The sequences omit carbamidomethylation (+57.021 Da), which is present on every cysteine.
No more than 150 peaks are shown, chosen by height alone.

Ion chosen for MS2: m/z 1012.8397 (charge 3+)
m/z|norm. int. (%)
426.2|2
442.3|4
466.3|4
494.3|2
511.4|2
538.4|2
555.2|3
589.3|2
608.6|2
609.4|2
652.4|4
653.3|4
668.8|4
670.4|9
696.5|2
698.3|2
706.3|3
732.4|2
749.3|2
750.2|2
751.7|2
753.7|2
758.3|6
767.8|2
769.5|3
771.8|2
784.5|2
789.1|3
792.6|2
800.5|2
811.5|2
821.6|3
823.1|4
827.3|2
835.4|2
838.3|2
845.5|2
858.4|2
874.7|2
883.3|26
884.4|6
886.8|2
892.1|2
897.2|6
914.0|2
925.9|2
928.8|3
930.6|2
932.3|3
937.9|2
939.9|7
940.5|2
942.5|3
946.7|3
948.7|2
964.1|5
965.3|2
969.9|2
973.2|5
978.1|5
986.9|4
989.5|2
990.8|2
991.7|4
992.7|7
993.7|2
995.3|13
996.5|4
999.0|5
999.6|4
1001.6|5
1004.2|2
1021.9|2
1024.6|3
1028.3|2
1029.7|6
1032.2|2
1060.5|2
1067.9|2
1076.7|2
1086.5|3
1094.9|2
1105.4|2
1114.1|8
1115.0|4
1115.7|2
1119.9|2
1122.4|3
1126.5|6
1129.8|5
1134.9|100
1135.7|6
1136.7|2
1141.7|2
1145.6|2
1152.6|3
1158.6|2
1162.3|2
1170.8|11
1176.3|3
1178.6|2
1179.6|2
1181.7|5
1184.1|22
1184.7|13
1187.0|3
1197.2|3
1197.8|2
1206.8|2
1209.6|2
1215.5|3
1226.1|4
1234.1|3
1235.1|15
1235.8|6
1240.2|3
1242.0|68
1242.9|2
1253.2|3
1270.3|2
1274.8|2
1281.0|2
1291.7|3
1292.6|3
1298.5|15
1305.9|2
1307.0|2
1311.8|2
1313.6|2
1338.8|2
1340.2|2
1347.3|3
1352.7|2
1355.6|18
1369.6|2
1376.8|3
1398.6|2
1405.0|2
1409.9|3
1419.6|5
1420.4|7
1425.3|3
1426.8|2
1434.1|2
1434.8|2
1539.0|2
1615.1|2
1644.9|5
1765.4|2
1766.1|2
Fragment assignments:
1644.9	y(14)
823.1	y(14)^2
1029.7	y(17)^2
1134.9	y(19)^2
1184.1	y(20)^2
1242.0	y(21)^2
1298.5	y(22)^2
442.3	b(4)
555.2	b(5)
670.4	b(6)
769.5	b(7)
883.3	y(15)-NH3^2
Best match: (+26.02)-TAENLDVPIYLHPAPVNSDIYQSYYK
Estimated probability: 35%
Precursor neutral mass: 3035.497 Da

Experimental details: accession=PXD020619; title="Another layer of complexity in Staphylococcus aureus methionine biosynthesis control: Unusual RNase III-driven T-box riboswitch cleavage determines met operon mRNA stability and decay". Origin (species): Staphylococcus aureus subsp. aureus str. Newman. The protein sample was treated with trypsin for digestion. The data were collected using CID fragmentation. Fragments were measured at unit resolution, so match them within 0.5 m/z.